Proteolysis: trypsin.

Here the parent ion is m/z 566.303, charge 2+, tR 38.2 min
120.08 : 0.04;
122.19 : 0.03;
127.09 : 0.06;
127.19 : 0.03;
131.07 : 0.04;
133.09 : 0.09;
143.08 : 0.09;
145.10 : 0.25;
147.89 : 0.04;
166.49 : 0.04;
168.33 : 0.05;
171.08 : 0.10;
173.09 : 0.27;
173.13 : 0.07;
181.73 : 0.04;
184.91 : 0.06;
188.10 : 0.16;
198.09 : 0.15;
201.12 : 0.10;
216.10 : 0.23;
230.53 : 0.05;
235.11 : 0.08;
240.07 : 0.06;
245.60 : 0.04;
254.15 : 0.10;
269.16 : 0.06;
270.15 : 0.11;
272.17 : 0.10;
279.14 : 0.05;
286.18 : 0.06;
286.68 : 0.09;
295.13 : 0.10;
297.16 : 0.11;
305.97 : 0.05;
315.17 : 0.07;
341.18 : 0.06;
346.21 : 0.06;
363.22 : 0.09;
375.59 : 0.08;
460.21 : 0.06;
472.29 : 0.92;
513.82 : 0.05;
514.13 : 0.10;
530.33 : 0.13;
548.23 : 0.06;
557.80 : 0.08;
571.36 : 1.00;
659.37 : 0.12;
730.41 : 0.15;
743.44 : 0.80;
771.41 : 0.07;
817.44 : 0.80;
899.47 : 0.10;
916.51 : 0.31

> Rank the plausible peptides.
  NTVSAEIAQAK: 0.99

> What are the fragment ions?
188.10 is a(2)+; 198.09 is b(2)-H2O+; 201.12 is y(2)-NH3+; 216.10 is b(2)+; 297.16 is b(3)-H2O+; 315.17 is b(3)+; 346.21 is y(3)+; 530.33 is y(5)+; 659.37 is y(6)+; 730.41 is y(7)+; 817.44 is y(8)+; 916.51 is y(9)+